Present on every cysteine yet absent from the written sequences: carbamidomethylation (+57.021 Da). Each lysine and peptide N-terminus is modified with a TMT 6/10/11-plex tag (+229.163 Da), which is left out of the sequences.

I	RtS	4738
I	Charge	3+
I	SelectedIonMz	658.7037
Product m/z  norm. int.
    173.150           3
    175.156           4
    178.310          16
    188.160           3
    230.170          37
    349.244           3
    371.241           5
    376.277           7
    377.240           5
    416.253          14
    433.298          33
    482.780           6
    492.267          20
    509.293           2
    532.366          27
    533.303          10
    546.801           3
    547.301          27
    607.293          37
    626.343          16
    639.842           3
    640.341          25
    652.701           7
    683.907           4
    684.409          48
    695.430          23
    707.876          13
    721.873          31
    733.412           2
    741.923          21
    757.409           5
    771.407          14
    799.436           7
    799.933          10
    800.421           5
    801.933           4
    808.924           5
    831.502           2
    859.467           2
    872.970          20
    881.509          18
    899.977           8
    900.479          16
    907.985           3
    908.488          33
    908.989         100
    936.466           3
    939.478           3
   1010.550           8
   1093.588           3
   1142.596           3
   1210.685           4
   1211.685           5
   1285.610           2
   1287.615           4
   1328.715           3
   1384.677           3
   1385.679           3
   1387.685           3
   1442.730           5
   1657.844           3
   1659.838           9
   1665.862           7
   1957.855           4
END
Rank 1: FDDKEWYVGK
Certainty: 99%
Close rivals: none close
Modified residues: only the fixed ones; Theoretical neutral mass: 1973.0867 Da; Precursor error: +1.3 ppm; Observed mass: 1973.089 Da
Matched peaks: 230.170 = tag ion, 349.244 = a1, 376.277 = y1, 377.240 = b1, 433.298 = y2, 482.780 = b4^2, 492.267 = b2, 532.366 = y3, 547.301 = b5^2, 607.293 = b3, 640.341 = b6^2, 652.701 = parent-H2O^3, 684.409 = y7^2, 695.430 = y4, 721.873 = b7^2, 733.412 = y8-NH3^2, 741.923 = y8^2, 771.407 = b8^2, 799.436 = y9^2, 799.933 = y9^2 iso1, 881.509 = y5, 1010.550 = y6, 1093.588 = b5, 1442.730 = b7
Probably co-isolated: KEDWPPLYDVPR (3+), giving 371.241 = y3, 831.502 = b3, 859.467 = y7, 1142.596 = y9, 1211.685 = b6

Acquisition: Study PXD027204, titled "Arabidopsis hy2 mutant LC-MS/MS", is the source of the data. Origin (species): Arabidopsis thaliana. Sample conditions: strain: Col-4; material: seedlings; genotype: wild type; medium: half-strength Murashige and Skoog, 1% sucrose, agar; fraction: 5. The peptides come from proteins digested with trypsin. Which instrument and fragmentation? Orbitrap Fusion Lumos and HCD.